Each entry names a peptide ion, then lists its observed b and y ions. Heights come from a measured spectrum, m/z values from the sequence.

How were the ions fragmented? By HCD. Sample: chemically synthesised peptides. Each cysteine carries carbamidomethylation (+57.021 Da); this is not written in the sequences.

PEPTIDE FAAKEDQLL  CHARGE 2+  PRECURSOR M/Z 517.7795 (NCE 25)
132.102,25 y1
219.113,20 b2
245.186,18 y2
290.150,3 b3
395.690,30 b7(2+)
418.245,1 b4
452.232,21 b8(2+)
547.287,1 b5
662.314,4 b6
745.409,5 y6
790.373,100 b7
816.446,34 y7
887.483,10 y8
903.457,37 b8

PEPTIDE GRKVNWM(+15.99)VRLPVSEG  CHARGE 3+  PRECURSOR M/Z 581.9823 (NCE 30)
205.082,8 y2
292.114,18 y3
371.211,2 b6(2+)
488.235,3 y5
555.336,5 b5
572.314,11 b9(2+)
628.856,24 b10(2+)
677.382,4 b11(2+)
726.916,100 b12(2+)
757.420,3 y7
770.432,81 b13(2+)
834.954,8 b14(2+)
856.489,8 y8

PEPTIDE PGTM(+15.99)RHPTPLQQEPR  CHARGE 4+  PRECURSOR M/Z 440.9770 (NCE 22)
136.589,1 y2(2+)
175.119,4 y1
256.129,6 b3
265.140,4 y4(2+)
272.172,52 y2
298.813,4 b8(3+)
329.169,3 y5(2+)
331.164,6 b9(3+)
348.666,3 b6(2+)
368.859,6 b10(3+)
401.214,23 y3
411.545,25 b11(3+)
447.716,35 b8(2+)
454.231,6 b12(3+)
496.243,4 b9(2+)
497.245,2 b13(3+)
529.273,75 y4
552.785,100 b10(2+)
555.283,1 y14(3+)
616.814,45 b11(2+)
657.331,11 y5
680.843,11 b12(2+)
696.325,1 b6
894.425,1 b8

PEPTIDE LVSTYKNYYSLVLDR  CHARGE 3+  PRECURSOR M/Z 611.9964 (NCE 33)
175.119,49 y1
213.160,55 b2
251.653,1 y4(2+)
290.146,12 y2
300.192,8 b3
308.195,1 y5(2+)
401.239,1 b4
403.230,54 y3
502.298,71 y4
564.303,2 b5
610.303,1 b10(2+)
615.382,36 y5
635.843,18 y10(2+)
692.398,2 b6
702.414,100 y6
717.375,9 y11(2+)
767.899,4 y12(2+)
806.441,9 b7
811.415,42 y13(2+)
860.949,6 y14(2+)
865.478,39 y7
969.504,12 b8
1028.541,29 y8
1132.567,1 b9
1142.584,50 y9
1219.599,3 b10
1270.679,8 y10
1332.683,1 b11
1433.742,3 y11

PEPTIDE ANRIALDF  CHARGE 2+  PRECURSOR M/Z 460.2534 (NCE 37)
166.086,100 y1
186.087,4 b2
281.113,23 y2
342.188,41 b3
455.272,16 b4
526.310,63 b5
639.394,28 b6
754.421,51 b7
848.462,2 y7

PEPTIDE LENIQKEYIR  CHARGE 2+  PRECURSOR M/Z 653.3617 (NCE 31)
175.119,25 y1
243.134,47 b2
288.203,8 y2
354.706,1 y5(2+)
357.177,70 b3
418.735,5 y6(2+)
451.266,27 y3
470.261,12 b4
475.277,11 y7(2+)
532.298,77 y8(2+)
580.309,42 y4
596.820,43 y9(2+)
598.320,3 b5
708.404,61 y5
726.414,1 b6
836.462,100 y6
855.457,5 b7
949.547,27 y7
1018.520,4 b8
1063.589,47 y8
1131.604,2 b9
1192.632,6 y9

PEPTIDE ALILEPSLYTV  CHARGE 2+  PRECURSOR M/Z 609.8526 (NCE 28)
118.086,25 y1
185.128,49 b2
219.134,100 y2
298.213,57 b3
382.197,12 y3
411.297,14 b4
540.339,26 b5
679.366,67 y6
724.424,11 b7
837.508,22 b8
1000.571,16 b9
1101.619,9 b10

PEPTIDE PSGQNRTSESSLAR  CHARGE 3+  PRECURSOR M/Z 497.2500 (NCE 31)
175.119,3 y1
185.092,5 b2
320.662,1 b6(2+)
446.272,1 y4
479.223,2 b9(2+)
503.767,1 y9(2+)
522.739,1 b10(2+)
533.304,5 y5
560.789,5 y10(2+)
566.255,2 b11(2+)
622.797,2 b12(2+)
624.818,3 y11(2+)
653.329,43 y12(2+)
662.347,1 y6
696.845,100 y13(2+)
749.379,1 y7
850.427,1 y8

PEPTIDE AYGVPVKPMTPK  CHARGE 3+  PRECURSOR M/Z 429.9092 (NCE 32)
147.113,8 y1
235.108,17 b2
244.166,37 y2
287.157,3 y5(2+)
292.129,16 b3
345.213,8 y3
351.204,7 y6(2+)
391.198,1 b4
400.739,2 y7(2+)
449.265,100 y8(2+)
476.254,2 y4
498.799,3 y9(2+)
527.310,3 y10(2+)
573.307,59 y5
608.842,2 y11(2+)
701.401,36 y6
800.470,13 y7
897.523,30 y8